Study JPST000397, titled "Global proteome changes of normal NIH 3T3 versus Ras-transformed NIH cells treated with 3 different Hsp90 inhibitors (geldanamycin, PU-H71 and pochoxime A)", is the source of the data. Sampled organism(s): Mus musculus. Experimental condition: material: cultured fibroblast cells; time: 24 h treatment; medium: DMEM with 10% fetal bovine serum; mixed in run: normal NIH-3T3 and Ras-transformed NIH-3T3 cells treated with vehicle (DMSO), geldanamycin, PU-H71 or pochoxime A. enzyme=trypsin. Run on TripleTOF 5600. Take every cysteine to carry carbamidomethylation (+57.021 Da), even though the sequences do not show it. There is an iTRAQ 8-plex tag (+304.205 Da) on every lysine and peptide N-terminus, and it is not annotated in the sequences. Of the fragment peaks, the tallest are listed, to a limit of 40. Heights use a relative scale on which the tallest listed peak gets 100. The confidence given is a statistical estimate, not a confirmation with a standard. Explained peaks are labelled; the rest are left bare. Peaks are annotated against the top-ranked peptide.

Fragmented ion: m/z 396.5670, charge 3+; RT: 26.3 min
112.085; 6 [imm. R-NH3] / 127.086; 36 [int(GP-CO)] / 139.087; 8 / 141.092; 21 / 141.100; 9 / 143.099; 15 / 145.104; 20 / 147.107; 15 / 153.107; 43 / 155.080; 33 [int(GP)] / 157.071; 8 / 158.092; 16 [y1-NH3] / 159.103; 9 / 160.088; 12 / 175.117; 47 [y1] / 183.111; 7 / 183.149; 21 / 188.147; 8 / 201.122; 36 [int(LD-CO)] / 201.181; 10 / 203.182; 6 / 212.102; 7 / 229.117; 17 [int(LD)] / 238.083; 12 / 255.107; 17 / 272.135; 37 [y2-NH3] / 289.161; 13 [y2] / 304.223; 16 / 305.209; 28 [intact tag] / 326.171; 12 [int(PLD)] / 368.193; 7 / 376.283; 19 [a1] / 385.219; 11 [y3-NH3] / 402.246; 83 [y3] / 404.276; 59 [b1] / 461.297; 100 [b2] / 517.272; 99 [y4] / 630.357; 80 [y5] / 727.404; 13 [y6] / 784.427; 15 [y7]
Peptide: VGPLDLNR
How sure: 90%
Close rivals: -
Modifications: only the fixed ones
Calculated mass: 1186.6977 Da
Share of listed intensity explained: 74%
Bonds covered: 7 of 7
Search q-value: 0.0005
Organism: Mus musculus
Neutral mass: 1186.679 Da
Residues the ladder does not order: none